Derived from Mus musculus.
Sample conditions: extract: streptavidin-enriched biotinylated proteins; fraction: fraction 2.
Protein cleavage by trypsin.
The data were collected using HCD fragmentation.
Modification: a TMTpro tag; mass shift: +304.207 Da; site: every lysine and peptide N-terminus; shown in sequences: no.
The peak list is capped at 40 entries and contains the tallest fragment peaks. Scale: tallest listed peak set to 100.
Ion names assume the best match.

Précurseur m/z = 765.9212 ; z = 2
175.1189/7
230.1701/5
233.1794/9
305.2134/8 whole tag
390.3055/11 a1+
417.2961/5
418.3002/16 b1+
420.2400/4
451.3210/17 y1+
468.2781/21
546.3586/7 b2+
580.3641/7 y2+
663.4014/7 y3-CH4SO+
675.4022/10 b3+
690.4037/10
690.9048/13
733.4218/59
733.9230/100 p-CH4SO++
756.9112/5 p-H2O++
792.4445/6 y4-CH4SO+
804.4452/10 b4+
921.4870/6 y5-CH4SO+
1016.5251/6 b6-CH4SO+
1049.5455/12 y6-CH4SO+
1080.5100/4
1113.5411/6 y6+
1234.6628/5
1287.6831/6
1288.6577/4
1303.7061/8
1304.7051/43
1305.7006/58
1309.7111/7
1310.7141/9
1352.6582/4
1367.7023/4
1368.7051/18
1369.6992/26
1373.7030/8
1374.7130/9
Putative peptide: IQEEM[Oxidation]EK
Est. probability: 0.99
Formula: C53[13C]14H113N11[15N]4O22S | Theoretical neutral mass: 1529.8256 Da | Matched intensity: 40% | Bond coverage: 6 of 6 | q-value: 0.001 | Neutral mass: 1529.828 Da | Order taken from the database: none